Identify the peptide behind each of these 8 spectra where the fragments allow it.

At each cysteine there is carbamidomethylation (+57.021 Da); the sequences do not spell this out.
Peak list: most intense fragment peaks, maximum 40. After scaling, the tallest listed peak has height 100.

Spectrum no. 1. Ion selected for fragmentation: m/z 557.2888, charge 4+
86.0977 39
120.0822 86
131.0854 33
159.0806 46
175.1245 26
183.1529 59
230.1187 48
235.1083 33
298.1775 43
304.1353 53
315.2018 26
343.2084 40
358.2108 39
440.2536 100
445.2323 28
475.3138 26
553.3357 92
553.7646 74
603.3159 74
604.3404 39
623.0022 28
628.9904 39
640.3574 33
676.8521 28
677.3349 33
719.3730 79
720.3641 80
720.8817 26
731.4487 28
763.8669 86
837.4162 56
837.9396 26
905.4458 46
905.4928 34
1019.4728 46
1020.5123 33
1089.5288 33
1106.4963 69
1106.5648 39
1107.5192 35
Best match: SAALPIFSSFVSNWDEATKR
How sure: high
Not ruled out: nothing close
PTMs: none | Theoretical neutral mass: 2225.1117 Da
Interpreted peaks: 86.0977 = L/I immonium, 120.0822 = F immonium, 358.2108 = internal PIF, 440.2536 = b5, 553.3357 = b6, 553.7646 = y9++, 604.3404 = y5, 719.3730 = y6, 763.8669 = y13++, 837.4162 = y14++, 905.4458 = y7, 1019.4728 = y8

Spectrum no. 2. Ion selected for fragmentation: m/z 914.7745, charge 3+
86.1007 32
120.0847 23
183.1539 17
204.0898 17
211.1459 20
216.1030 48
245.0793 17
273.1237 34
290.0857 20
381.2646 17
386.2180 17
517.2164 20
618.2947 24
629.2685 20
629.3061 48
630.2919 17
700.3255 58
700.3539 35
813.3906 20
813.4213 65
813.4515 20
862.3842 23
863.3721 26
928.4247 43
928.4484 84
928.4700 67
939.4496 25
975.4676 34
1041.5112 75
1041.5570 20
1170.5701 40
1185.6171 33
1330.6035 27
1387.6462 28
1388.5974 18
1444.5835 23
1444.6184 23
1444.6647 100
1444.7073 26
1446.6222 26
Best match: SQGITMDELPLIGGCELDLACFFR
How sure: high
Not ruled out: nothing close
PTMs: only the fixed ones | Theoretical neutral mass: 2741.2863 Da
Interpreted peaks: 216.1030 = b2, 273.1237 = b3, 618.2947 = b6, 700.3255 = y5, 813.4213 = y6, 928.4247 = y7, 975.4676 = b9, 1041.5112 = y8, 1170.5701 = y9, 1330.6035 = y10, 1387.6462 = y11, 1444.6184 = y12

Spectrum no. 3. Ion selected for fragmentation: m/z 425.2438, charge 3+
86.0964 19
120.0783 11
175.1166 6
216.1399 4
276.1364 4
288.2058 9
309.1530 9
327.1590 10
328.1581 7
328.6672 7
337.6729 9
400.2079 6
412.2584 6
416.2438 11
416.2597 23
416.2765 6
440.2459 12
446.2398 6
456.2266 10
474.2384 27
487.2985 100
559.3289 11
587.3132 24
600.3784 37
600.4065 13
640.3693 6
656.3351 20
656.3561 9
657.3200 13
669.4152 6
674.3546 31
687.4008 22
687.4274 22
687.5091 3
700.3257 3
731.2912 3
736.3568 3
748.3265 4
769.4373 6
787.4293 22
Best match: FPTQISLAQLR
How sure: very high
Not ruled out: nothing close
PTMs: none | Theoretical neutral mass: 1272.7190 Da
Interpreted peaks: 86.0964 = L/I immonium, 120.0783 = F immonium, 175.1166 = y1, 288.2058 = y2, 416.2597 = y3, 440.2459 = internal PTQI, 446.2398 = a4, 456.2266 = b4-H2O, 474.2384 = b4, 487.2985 = y4, 587.3132 = b5, 600.3784 = y5, 640.3693 = internal PTQISL, 656.3351 = b6-H2O, 657.3200 = b6-NH3, 669.4152 = y6-H2O, 674.3546 = b6, 687.4274 = y6, 769.4373 = b7-H2O, 787.4293 = b7

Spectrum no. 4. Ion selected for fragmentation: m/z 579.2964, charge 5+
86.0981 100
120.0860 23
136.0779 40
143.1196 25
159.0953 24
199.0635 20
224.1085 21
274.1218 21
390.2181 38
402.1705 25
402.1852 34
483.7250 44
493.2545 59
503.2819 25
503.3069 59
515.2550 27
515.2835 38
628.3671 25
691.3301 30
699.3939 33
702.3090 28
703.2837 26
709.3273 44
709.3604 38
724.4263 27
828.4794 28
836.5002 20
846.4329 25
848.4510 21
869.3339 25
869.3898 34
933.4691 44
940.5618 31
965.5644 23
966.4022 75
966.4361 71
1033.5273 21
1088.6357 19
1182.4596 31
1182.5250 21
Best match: CLQILAAGLFLPGSVGITDPCESGNFR
How sure: high
Not ruled out: nothing close
PTMs: only the fixed ones | Theoretical neutral mass: 2891.4310 Da
Interpreted peaks: 86.0981 = L/I immonium, 274.1218 = b2, 402.1852 = b3, 493.2545 = y4, 515.2550 = b4, 699.3939 = b6, 709.3273 = y6, 966.4022 = y8

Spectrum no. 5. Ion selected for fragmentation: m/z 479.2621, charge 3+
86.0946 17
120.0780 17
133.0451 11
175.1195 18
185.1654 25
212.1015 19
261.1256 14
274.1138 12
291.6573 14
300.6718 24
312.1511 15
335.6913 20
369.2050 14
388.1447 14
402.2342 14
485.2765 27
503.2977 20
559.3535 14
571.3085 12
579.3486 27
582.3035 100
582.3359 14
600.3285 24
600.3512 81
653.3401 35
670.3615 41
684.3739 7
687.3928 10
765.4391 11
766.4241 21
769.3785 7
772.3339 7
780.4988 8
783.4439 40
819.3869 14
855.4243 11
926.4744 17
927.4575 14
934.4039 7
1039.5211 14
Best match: LVSPLCLAPYFR
How sure: high
Not ruled out: nothing close
PTMs: only the fixed ones | Theoretical neutral mass: 1434.7693 Da
Interpreted peaks: 86.0946 = L/I immonium, 120.0780 = F immonium, 175.1195 = y1, 185.1654 = a2, 261.1256 = internal PY, 291.6573 = y4++, 582.3035 = y4, 653.3401 = y5, 670.3615 = b6, 765.4391 = b7-H2O, 766.4241 = y6, 783.4439 = b7

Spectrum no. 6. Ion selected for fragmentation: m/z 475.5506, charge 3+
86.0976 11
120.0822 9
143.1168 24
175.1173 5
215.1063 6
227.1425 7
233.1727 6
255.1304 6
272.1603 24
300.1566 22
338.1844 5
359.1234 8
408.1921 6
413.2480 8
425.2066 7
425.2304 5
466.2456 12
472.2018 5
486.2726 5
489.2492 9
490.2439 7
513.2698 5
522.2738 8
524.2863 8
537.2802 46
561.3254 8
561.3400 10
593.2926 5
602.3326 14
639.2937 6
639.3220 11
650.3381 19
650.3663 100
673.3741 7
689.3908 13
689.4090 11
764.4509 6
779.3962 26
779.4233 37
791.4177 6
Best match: NEDLNAEDVYSR
How sure: high
Not ruled out: nothing close
PTMs: none | Theoretical neutral mass: 1423.6216 Da
Interpreted peaks: 86.0976 = L/I immonium, 175.1173 = y1, 359.1234 = b3, 408.1921 = y3-NH3, 425.2066 = y3, 472.2018 = b4, 524.2863 = y4, 639.3220 = y5

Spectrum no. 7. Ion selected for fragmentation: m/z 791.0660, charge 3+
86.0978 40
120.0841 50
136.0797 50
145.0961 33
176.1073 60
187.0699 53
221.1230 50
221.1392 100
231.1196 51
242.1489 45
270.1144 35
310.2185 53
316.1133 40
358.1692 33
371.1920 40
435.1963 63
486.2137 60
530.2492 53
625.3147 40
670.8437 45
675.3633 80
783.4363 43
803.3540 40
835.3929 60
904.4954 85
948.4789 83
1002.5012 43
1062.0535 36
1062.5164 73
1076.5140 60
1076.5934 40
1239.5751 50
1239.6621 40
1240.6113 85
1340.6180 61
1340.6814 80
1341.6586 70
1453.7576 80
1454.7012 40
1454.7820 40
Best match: FTADELQILTYQLCHTYVR
How sure: low
Not ruled out: FTADELQLLTYQLCHTYVR (low)
Interpreted peaks, assuming the first: 86.0978 = L/I immonium, 120.0841 = F immonium, 316.1133 = internal ADE, 371.1920 = internal ELQ, 435.1963 = b4, 530.2492 = y8-NH3++, 675.3633 = y5, 835.3929 = y6, 904.4954 = y14++, 948.4789 = y7, 1062.0535 = y17++, 1076.5140 = y8, 1239.5751 = y9, 1340.6180 = y10, 1453.7576 = y11

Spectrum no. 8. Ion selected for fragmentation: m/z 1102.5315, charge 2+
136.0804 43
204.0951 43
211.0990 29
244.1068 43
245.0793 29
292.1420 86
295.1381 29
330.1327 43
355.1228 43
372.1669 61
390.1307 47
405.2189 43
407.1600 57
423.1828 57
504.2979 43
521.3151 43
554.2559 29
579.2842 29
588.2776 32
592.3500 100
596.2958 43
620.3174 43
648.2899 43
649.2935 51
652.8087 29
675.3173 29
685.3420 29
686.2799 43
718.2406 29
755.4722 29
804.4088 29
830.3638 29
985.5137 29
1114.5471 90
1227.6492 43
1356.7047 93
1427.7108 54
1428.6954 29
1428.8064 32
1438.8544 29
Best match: YQDQLEAEIEETYANFIK
How sure: high
Not ruled out: nothing close
PTMs: none | Theoretical neutral mass: 2203.0321 Da
Interpreted peaks: 330.1327 = internal EAE, 390.1307 = b3-NH3, 407.1600 = b3, 521.3151 = y4, 592.3500 = y5, 648.2899 = b5, 830.3638 = b7-H2O, 985.5137 = y8, 1114.5471 = y9, 1227.6492 = y10, 1356.7047 = y11, 1427.7108 = y12

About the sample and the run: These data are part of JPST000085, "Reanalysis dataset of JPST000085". The sample under study is from Homo sapiens. Deep single-shot proteome profiling of a human induced pluripotent stem cell line using a two-meter monolithic silica C18 capillary column without prefractionation. There are no experimental groups; runs appear to be repeated analyses of three samples. Protein cleavage by trypsin. Measured on TripleTOF 5600.